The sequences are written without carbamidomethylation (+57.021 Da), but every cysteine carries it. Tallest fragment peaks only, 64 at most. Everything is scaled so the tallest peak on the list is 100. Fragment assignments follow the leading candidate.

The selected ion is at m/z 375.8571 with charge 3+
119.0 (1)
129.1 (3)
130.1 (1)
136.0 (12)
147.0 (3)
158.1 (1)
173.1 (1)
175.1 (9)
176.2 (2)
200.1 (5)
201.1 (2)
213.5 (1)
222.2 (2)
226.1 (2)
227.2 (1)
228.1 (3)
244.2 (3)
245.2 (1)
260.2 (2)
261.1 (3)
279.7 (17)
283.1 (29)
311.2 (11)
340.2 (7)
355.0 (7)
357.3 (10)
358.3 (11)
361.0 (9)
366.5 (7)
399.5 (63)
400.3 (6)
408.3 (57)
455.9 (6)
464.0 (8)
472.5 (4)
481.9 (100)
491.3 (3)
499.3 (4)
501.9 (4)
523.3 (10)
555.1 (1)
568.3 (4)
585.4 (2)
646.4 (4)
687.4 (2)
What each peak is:
147.0 → y(1) +K
244.2 → y(2) +P
279.7 → y(5) 2+ +DKA
687.4 → y(6) +E
408.3 → y(7) 2+ +Q
481.9 → y(8) 2+ +F
311.2 → b(2) +YF
568.3 → b(4) +QE
129.1 → y(1)-H2O
283.1 → a(2)
136.0 → imm. Y
ID: YFQEDKAPK [0.99]
Modified residues: none; Formula: C52H76N12O16; Monoisotopic mass: 1124.5502 Da; Error: -0.7 ppm; Explained intensity: 54%; Bond coverage: 6 of 8; Source protein: Inosine-5'-monophosphate dehydrogenase (guaB, P65169); Location: 404-412; Taxon: Staphylococcus aureus; Precursor neutral mass: 1124.549 Da; Residues the ladder does not order: D5-A7

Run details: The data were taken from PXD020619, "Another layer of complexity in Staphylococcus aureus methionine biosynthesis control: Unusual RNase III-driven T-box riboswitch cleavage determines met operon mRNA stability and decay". Species of origin: Staphylococcus aureus subsp. aureus str. Newman. The sample: strain: Newman; material: cells; medium: chemically defined medium without methionine; treatment: methionine addition after methionine deprivation; dose: 10 mM methionine. Peptides were produced with trypsin as the protease. Expect fragment mass errors of up to 0.5 m/z.